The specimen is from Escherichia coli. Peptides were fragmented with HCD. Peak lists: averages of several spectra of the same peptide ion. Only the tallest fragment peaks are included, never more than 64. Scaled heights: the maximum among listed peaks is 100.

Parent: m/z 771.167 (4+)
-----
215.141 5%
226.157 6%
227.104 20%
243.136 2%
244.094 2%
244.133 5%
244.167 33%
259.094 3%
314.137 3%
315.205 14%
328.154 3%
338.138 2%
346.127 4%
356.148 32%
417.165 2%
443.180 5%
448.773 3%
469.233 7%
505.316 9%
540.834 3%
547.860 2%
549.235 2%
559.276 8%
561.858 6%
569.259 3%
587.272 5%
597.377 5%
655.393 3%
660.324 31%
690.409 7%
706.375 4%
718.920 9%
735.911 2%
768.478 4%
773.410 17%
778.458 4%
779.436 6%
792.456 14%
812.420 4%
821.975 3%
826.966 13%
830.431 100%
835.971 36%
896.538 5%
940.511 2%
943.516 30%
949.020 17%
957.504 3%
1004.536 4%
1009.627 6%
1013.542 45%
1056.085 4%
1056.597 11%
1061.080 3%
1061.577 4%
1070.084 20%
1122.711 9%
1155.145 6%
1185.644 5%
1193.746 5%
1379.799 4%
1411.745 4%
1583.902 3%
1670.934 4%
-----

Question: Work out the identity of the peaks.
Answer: {"y2 +PK": 244.17, "y3 +A": 315.21, "y5 +ED": 559.28, "y6 +T": 660.32, "y7 +I": 773.41, "y8 +G": 830.43, "y9 +L": 943.52, "y10 +L": 1056.60, "y11 +E": 1185.64, "y13 +PE": 1411.75, "y13^2": 706.38, "b5": 655.39, "b6 +L": 768.48, "b7 +Q": 896.54, "b7^2": 448.77, "b8 +L": 1009.63, "b8^2": 505.32, "b9 +I": 1122.71, "b9^2": 561.86, "b10 +A": 1193.75, "b10^2": 597.38, "b12 +GE": 1379.80, "b12^2": 690.41, "b13^2 +G": 718.92, "b14 +F": 1583.90, "b14^2": 792.46, "b15 +S": 1670.93, "b15^2": 835.97, "b17^2 +PE": 949.02, "b18^2 +E": 1013.54, "b19^2 +L": 1070.08, "b21^2 +LG": 1155.15, "y2-H2O": 226.16, "y8-H2O": 812.42, "b15-H2O^2": 826.97, "b17-NH3^2": 940.51, "b18-H2O^2": 1004.54, "b19-H2O^2": 1061.08, "b19-NH3^2": 1061.58, "internal IT": 215.14, "internal PE": 227.10, "internal EL": 243.14, "internal GEG": 244.09, "internal EE": 259.09, "internal SPE": 314.14, "internal PEE-H2O": 338.14, "internal TED": 346.13, "internal PEE": 356.15, "internal TEDA": 417.17, "internal SPEE": 443.18, "internal PEEL": 469.23}

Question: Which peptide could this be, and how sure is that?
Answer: KRQELLQLIAGEGFSPEELLGITEDAPK (99%)

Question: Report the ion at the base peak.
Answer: The peak at m/z 830.431 is assigned to y8, which represents the last 8 residues (GITEDAPK), charge 1+.

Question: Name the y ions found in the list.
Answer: y2, y3, y5, y6, y7, y8, y9, y10, y11 and y13.

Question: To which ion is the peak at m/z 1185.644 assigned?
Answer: m/z 1185.644 is y11: the last 11 residues (ELLGITEDAPK), charge 1+.

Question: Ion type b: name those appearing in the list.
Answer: b5, b6, b7, b8, b9, b10, b12, b13, b14, b15, b17, b18, b19 and b21.